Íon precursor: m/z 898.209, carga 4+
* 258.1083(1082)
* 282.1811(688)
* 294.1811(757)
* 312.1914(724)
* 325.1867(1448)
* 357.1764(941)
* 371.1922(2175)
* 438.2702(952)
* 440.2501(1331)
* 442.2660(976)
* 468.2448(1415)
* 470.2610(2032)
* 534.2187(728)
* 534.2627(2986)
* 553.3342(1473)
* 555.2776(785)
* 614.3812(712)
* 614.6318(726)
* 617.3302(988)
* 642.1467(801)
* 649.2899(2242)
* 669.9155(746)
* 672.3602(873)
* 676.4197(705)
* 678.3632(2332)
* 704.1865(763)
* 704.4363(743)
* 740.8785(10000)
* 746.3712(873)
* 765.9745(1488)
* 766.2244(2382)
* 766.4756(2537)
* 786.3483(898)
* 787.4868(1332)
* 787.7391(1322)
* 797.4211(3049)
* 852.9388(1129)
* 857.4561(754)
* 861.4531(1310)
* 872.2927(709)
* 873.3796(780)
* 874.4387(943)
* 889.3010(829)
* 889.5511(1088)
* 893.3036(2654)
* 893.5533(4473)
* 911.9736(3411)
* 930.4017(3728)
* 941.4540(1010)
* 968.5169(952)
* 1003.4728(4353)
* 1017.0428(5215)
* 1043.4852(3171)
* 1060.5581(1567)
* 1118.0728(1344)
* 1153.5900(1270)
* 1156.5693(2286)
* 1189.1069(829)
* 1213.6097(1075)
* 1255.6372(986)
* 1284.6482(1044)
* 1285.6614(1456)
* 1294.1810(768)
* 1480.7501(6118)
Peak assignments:
- 258.1083: internal EQ
- 282.1811: internal PLA
- 294.1811: internal PLT-H2O
- 312.1914: internal PLT
- 325.1867: internal PQV
- 371.1922: b4
- 438.2702: internal LPQV
- 440.2501: internal PLTQ
- 442.2660: a5
- 468.2448: internal QEPL
- 470.2610: b5
- 534.2187: internal FEQE
- 534.2627: y5
- 553.3342: internal PLTQL
- 555.2776: internal PLAADS
- 617.3302: b6
- 649.2899: y6
- 678.3632: y19³⁺
- 740.8785: y14²⁺
- 746.3712: b7
- 786.3483: y7
- 797.4211: y15²⁺
- 852.9388: y16-NH3²⁺
- 861.4531: y16²⁺
- 873.3796: y8
- 874.4387: b8
- 911.9736: y17²⁺
- 930.4017: y9
- 968.5169: y18²⁺
- 1003.4728: b9
- 1017.0428: y19²⁺
- 1043.4852: y10
- 1060.5581: y20²⁺
- 1118.0728: y21²⁺
- 1153.5900: y22²⁺
- 1156.5693: y11
- 1189.1069: y23²⁺
- 1213.6097: b11
- 1255.6372: y12
- 1284.6482: b12
- 1285.6614: y25-NH3²⁺
- 1294.1810: y25²⁺
- 1480.7501: y14
Possible sequences:
1. AALDVFEQEPLAADSPLTQLPQVILGSHN(+0.98)GSNTR	98%
Modified residues: deamidation on N29
Formula: C156H249N43O54
Share of listed intensity explained: 75%
Species: Synechocystis sp.
Measured neutral mass: 3588.807 Da
Residues whose order the peaks leave open: A1-D4, P10-L11, P21-Q22, G30-R34

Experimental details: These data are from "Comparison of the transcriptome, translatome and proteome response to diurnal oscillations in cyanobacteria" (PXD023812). Biological source: Synechocystis sp. PCC 6803 substr. GT-I. Digestion: trypsin. Spectra from Q Exactive HF, fragmentation method HCD.